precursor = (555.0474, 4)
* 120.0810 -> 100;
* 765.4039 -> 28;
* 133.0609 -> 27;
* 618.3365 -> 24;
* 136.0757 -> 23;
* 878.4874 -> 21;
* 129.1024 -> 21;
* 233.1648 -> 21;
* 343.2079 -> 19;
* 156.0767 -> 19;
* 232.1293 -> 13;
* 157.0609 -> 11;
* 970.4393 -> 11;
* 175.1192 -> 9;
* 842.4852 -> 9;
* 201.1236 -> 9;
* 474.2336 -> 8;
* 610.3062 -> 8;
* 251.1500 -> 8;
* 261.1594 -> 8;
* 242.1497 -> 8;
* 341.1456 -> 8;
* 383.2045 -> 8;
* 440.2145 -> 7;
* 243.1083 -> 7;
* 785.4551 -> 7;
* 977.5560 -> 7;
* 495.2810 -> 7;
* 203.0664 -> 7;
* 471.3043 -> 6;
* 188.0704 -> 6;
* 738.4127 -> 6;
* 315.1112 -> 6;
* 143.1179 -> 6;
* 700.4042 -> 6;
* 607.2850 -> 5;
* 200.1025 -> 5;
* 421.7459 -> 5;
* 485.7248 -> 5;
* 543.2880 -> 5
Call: AKPNEVVFLDDFGSNLKPAR, highly likely
Calculated mass: 2216.1590 Da
Precursor error: +0.7 ppm
Cleavages seen: 8 of 19
Protein match: Bifunctional epoxide hydrolase 2 (Ephx2, P34914)
Residues: 175-194
Organism: Mus musculus
Precursor neutral mass: 2216.160 Da
Order not shown by the fragments: A1-V7, F8-L9, S14-L16, P18-A19
Peaks accounted for: 175.1192 y(1), 343.2079 y(3), 471.3043 y(4), 785.4551 y(7), 842.4852 y(8), 421.7459 y(8)^2, 495.2810 y(9)^2, 610.3062 y(11)^2, 738.4127 b(7), 341.1456 internal-PNE, 440.2145 internal-PNEV, 120.0810 immonium F

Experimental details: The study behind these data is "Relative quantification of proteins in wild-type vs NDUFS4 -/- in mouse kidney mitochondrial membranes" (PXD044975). The sample material stems from Mus musculus. Recorded for this sample: material: kidney mitochondrial membranes; genotype: wild type; health: healthy; time: age 4-5 weeks. Protease for the digest: trypsin. Peptides were fragmented with HCD and the spectra were recorded on Q Exactive HF.